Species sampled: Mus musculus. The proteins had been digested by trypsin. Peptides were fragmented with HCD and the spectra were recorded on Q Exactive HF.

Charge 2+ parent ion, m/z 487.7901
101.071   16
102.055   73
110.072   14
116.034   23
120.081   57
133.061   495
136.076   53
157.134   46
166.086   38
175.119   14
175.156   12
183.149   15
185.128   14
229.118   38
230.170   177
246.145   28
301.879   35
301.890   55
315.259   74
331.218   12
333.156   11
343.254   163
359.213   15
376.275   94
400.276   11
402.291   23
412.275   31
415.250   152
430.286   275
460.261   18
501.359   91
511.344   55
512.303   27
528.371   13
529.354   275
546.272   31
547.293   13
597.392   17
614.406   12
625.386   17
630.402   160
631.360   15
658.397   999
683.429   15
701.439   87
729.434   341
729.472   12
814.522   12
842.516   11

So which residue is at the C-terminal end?
Asparagine (N).

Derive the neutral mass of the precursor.
(m/z − 1.00728) × 2 = 973.566 Da.

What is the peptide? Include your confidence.
(+229.16)-LSVEALN, probability 0.99

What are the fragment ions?
658.397 → b(4)
133.061 → y(1)
729.434 → b(5)
430.286 → b(2)
529.354 → b(3)
230.170 → cleaved tag
343.254 → b(1)
630.402 → a(4)
501.359 → a(3)
701.439 → a(5)
315.259 → a(1)
102.055 → immonium E
511.344 → b(3)-H2O
157.134 → internal AL-CO
229.118 → y(2)-NH3
412.275 → b(2)-H2O
246.145 → y(2)
116.034 → y(1)-NH3
402.291 → a(2)
185.128 → internal AL
814.522 → a(6)
842.516 → b(6)